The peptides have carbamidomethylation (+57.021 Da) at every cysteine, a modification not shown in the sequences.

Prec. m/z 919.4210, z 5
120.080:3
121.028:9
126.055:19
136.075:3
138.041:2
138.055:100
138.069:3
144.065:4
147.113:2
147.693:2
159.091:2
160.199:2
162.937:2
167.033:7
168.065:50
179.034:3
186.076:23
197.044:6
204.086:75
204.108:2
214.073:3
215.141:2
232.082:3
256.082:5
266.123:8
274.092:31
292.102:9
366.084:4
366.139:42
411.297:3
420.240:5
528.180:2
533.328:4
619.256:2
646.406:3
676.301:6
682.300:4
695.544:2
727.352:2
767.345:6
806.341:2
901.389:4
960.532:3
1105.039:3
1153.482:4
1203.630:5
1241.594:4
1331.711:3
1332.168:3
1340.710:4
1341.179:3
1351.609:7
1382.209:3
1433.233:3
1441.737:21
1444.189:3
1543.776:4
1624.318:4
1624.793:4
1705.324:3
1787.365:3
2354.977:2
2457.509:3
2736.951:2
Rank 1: MVSHHN(+1913.68)LTTGATLINEQWLLTTAK
Estimated confidence: 0.90
Modified residues: an N-glycan of composition HexNAc4Hex5NeuAc1 on N6
Formula: C191H310N38O89S
Calculated monoisotopic mass: 4592.0620 Da
Explained intensity: 68%
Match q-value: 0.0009
Precursor neutral mass: 4592.069 Da
Stretches of unproven order: M1-I14, N15-E16, Q17-W18, T21-A23
Annotated peaks: y1 = 147.113; y4 = 420.240; y5 = 533.328; y6 = 646.406; y8 = 960.532; y10 = 1203.630; HexNAc fragment = 138.055; HexNAc fragment = 144.065; HexNAc-2H2O = 168.065; HexNAc-H2O = 186.076; HexNAc = 204.086; NeuAc-H2O = 274.092; NeuAc = 292.102; HexHexNAc = 366.139; Y1++ = 1441.737; Y3++ = 1624.318; Y4++ = 1705.324; immonium W = 159.091

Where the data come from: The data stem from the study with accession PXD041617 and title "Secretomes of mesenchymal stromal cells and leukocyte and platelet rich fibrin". The specimen is from Homo sapiens. Sample conditions: material: L-PRF conditioned medium; extract: conditioned medium, 3 kDa ultrafiltration. Peptides were generated by digestion with trypsin. These are HCD spectra acquired on LTQ Orbitrap Elite.